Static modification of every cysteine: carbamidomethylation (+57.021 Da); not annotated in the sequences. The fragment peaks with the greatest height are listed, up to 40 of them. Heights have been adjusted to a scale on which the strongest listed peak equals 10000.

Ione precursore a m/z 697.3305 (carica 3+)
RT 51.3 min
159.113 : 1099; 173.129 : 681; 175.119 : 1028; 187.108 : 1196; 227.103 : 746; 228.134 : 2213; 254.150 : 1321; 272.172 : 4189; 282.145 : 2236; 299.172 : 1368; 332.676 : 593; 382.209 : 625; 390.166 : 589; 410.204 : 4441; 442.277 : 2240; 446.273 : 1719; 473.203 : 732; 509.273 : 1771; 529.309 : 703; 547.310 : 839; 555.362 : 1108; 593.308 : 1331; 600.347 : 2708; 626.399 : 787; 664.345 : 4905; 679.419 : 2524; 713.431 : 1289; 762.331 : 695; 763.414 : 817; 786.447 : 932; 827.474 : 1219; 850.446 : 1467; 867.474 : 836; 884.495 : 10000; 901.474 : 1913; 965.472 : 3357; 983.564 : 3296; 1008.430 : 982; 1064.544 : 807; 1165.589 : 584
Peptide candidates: {"VSFDSPEYTVDSVAM[+15.9949]GTLR": 0.99}
Modified residues: oxidation on M15
Molecular formula: C90H140N22O33S
Precursor error: +1.1 ppm
Bond coverage: 11 of 18
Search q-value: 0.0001
Protein: GDP-mannose 4,6-dehydratase (rfbD, P72586)
Protein's organism: Synechocystis sp.
Order not shown by the fragments: V1-S2, F3-E7, G16-L18
Matched peaks: 159.113 a_2; 175.119 y_1; 187.108 b_2; 332.676 y_6^2; 382.209 y_7^2; 390.166 PEY internal; 446.273 y_4; 529.309 y_5-64; 593.308 y_5; 600.347 y_6-64; 664.345 y_6; 762.331 b_7; 763.414 y_7; 786.447 y_8-64; 850.446 y_8; 901.474 y_9-64; 965.472 y_9; 1008.430 b_9-18; 1064.544 y_10; 1165.589 y_11

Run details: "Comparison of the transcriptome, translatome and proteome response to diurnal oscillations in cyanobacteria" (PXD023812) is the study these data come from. The sample was obtained from Synechocystis sp. PCC 6803 substr. GT-I. Digestion was done with trypsin. The mass spectrometer used was Q Exactive HF, with HCD as the fragmentation method.